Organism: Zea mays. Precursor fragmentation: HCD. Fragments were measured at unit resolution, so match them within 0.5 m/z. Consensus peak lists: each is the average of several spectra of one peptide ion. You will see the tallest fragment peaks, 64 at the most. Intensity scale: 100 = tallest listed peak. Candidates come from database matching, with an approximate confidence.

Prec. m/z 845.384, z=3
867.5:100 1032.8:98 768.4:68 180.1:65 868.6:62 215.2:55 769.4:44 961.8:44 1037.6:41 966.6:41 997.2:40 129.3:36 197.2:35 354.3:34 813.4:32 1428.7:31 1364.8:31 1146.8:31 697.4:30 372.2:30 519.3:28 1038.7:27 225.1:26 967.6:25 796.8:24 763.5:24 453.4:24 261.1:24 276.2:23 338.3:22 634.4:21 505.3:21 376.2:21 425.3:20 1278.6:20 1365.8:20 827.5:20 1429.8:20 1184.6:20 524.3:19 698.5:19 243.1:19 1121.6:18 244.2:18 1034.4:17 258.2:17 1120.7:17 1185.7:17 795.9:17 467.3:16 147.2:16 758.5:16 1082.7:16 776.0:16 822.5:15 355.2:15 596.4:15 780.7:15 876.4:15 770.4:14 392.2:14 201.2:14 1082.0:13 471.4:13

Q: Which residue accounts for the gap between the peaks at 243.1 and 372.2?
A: Gap 129.1: glutamate (E), residue mass 129.0.

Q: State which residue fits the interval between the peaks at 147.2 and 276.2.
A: Subtraction gives 129.0, which matches the residue mass of glutamate (E) (129.0).

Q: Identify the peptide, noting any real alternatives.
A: {"ELEVAAGLNSSGKEDGDVEDGADEK": "near certain"}

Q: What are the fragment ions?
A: y(1) 147.2, y(2) 276.2, y(5) 519.3, y(6) 634.4, y(7) 763.5, y(10) 1034.4, y(12) 1278.6, y(15)^2 776.0, y(17)^2 876.4, y(19)^2 961.8, y(20)^2 997.2, y(21)^2 1032.8, y(22)^2 1082.0, y(23)^2 1146.8, b(2) 243.1, b(3) 372.2, b(4) 471.4, y(2)-H2O 258.2, b(2)-H2O 225.1, b(3)-H2O 354.3, b(4)-H2O 453.4, b(5)-H2O 524.3, a(2) 215.2

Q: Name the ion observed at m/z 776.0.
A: The signal at m/z 776.0 is annotated y(15)^2: the last 15 residues (SGKEDGDVEDGADEK), charge 2+.

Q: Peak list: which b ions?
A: b2, b3 and b4.